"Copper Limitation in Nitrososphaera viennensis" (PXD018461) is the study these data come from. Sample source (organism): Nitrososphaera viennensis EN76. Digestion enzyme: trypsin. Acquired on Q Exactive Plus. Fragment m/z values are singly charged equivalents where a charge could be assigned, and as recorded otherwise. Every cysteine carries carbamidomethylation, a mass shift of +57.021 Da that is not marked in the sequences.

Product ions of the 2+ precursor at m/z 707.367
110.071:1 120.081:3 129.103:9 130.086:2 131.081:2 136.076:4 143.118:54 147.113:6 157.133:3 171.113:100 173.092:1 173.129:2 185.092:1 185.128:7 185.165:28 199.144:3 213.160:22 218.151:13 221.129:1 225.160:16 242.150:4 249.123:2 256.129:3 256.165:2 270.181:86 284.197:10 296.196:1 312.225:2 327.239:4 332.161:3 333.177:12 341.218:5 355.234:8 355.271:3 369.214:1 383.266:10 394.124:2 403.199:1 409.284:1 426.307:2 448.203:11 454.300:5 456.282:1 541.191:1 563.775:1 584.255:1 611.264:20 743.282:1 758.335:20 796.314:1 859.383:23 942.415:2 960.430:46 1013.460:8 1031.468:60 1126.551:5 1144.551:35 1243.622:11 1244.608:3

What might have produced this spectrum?
1) AVVLATTFYDDAK (prob. 99%)

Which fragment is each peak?
171.113	b2
270.181	b3
1031.468	y9
143.118	a2
960.430	y8
1144.551	y10
185.165	VL-CO internal
859.383	y7
213.160	VL internal
611.264	y5
758.335	y6
218.151	y2
333.177	y3
1243.622	y11
448.203	y4
383.266	b4
284.197	VLA internal
129.103	y1-H2O
1013.460	y9-H2O
185.128	LA internal
147.113	y1
1126.551	y10-H2O
454.300	b5
136.076	immonium Y
157.133	LA-CO internal
120.081	immonium F
199.144	VV internal
355.271	a4
394.124	YDD internal
249.123	TF internal
426.307	a5
942.415	y8-H2O
130.086	y1-NH3
563.775	y10-H2O^2+
173.092	AT internal
541.191	FYDD internal
221.129	TF-CO internal

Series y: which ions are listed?
y1, y2, y3, y4, y5, y6, y7, y8, y9, y10 and y11.